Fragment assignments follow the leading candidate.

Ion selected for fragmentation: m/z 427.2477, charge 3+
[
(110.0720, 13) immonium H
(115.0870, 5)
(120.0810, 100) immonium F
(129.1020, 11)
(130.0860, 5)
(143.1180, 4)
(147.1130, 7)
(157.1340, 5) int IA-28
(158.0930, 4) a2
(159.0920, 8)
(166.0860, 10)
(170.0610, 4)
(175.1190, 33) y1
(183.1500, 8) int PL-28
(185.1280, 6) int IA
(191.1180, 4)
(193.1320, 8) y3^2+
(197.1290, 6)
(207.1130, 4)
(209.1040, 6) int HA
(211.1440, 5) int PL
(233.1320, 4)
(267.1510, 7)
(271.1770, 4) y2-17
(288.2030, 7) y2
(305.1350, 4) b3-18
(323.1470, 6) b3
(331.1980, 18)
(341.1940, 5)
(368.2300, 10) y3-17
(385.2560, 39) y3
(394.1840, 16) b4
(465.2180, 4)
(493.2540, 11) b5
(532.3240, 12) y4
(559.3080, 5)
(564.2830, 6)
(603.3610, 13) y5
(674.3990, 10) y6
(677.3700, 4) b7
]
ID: GQHAVIAAFPLR (prob. 99%)
Mass error: +1.2 ppm
Intensity explained: 74%
Bond coverage: 9 of 11
Protein match: NmrA-like domain-containing protein (NCU12152, V5ILR5)
Taxon: Neurospora crassa
Precursor neutral mass: 1278.721 Da

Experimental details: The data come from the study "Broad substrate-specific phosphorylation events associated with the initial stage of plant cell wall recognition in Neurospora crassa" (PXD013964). organism=Neurospora crassa. Sample details: strain: FGSC 2489; genotype: wild type; medium: Vogel's salts, pre-grown on 2% sucrose; treatment: D-galacturonic acid + L-rhamnose; dose: 1 mM each; time: 2 minute. Proteolysis: trypsin. Mass spectrometer used: Q Exactive.